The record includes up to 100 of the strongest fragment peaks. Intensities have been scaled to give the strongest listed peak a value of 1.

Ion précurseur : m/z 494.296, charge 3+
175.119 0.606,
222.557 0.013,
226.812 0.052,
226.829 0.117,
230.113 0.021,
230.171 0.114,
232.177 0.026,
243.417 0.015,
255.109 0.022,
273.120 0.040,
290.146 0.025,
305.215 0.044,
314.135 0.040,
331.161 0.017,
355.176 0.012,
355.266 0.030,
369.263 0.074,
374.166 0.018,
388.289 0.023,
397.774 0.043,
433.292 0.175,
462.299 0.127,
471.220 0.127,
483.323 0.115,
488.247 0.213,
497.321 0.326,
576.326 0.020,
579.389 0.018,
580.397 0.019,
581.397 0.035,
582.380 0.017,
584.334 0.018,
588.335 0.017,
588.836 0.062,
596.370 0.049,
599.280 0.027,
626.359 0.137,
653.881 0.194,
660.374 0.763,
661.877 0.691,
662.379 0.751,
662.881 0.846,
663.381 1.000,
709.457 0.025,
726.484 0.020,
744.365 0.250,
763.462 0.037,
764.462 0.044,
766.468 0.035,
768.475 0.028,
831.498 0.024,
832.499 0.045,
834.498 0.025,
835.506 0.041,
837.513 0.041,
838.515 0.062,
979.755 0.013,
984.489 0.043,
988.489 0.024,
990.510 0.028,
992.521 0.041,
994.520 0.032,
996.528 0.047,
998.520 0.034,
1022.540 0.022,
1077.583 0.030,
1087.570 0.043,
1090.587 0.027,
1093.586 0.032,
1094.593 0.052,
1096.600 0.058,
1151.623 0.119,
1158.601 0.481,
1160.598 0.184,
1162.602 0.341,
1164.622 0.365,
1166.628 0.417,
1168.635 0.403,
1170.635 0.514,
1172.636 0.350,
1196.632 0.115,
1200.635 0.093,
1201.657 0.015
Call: [TMTpro]-K[TMTpro]GAQPTDR
Posterior probability: 0.98
Formula: C51[13C]14H111N15[15N]4O19; Calculated mass: 1479.8655 Da; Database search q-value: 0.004; Protein match: Small ribosomal subunit protein bS16 (rpsP, P62227); Residues: 64-71
Peak annotations: 175.119 [y1], 290.146 [y2], 488.247 [y4], 744.365 [y7], 369.263 [b1++], 397.774 [b2++], 433.292 [b3++], 497.321 [b4++], 596.370 [b6++], 653.881 [b7++], 273.120 [y2-NH3], 374.166 [y3-NH3], 471.220 [y4-NH3], 599.280 [y5-NH3], 305.215 [whole tag]

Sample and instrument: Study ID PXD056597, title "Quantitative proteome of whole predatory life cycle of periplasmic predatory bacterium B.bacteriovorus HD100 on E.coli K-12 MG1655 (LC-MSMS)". Sample source (organism): Bdellovibrio bacteriovorus HD100. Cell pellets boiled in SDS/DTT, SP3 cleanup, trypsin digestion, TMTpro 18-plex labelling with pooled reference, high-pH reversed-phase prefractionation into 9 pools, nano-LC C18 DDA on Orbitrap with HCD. Conditions of this sample: strain: HD100 and K-12 MG1655; material: cell pellet; genotype: wild type; medium: Ca/HEPES buffer. The proteins had been digested by trypsin. Source instrument: Orbitrap Fusion Lumos.